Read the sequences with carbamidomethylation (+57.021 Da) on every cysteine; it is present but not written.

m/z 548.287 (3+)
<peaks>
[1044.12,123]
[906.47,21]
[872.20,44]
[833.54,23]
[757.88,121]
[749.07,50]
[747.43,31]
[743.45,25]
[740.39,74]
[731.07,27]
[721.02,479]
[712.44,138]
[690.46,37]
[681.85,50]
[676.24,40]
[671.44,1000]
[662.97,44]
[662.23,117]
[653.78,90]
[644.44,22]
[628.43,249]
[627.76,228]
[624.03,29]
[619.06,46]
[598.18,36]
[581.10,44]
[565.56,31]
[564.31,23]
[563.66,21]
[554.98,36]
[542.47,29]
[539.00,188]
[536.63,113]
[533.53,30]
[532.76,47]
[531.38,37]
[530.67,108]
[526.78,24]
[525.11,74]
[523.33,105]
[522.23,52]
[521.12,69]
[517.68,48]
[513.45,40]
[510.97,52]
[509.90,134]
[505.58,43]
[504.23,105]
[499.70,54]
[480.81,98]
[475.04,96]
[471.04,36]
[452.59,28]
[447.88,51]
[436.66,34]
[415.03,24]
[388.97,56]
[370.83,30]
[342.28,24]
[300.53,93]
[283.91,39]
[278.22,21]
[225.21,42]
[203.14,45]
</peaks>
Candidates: {"DSVSPNKSNDKPVQK": "confident, 99%"}
PTMs: none; Formula: C68H115N21O26; Matched intensity: 36%; Bond coverage: 5 of 14; Protein: Translation initiation factor IF-2 (infB, A0A2T5IKA0); Taxon: Trichococcus patagoniensis; Measured neutral mass: 1641.839 Da
Marked peaks:
- y11(2+), 627.76
- y12(2+), 671.44
- y13(2+), 721.02
- y14(3+), 509.90
- b2, 203.14
- b14(2+), 749.07

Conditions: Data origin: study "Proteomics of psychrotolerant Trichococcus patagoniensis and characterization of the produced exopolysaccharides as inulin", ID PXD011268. Species of origin: Trichococcus patagoniensis. The sample: strain: DSM 18806T; material: cells; treatment: growth at 0 °C; extract: French press lysate, in-gel tryptic digest; fraction: gel slice a. Protein digestion was performed with trypsin. Instrument: LTQ Orbitrap, CID. Fragment tolerance: 0.5 m/z.